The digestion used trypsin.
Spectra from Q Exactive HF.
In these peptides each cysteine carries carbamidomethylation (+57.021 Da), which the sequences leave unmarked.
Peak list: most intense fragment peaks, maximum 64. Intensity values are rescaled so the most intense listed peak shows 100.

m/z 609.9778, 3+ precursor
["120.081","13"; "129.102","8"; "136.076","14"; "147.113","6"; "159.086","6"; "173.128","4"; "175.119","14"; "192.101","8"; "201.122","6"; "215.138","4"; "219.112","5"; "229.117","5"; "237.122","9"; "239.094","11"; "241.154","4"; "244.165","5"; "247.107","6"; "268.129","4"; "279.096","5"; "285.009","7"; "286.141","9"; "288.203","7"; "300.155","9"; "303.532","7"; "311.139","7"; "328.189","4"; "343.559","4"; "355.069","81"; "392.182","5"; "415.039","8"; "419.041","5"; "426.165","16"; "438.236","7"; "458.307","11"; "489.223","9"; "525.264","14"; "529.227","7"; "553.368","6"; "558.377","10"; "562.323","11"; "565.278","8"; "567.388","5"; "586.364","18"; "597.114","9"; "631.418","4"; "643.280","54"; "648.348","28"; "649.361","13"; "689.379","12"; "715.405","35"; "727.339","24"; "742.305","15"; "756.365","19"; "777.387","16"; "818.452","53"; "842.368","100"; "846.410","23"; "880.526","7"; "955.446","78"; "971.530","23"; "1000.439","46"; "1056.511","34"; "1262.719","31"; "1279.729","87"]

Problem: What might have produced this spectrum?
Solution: RQDQDLEDIEQAVIR, 0.99

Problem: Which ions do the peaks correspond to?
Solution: {"y1": 175.119, "y2": 288.203, "y4": 458.307, "y5": 586.364, "b5": 643.280, "y6": 715.405, "b6": 756.365, "b8": 1000.439}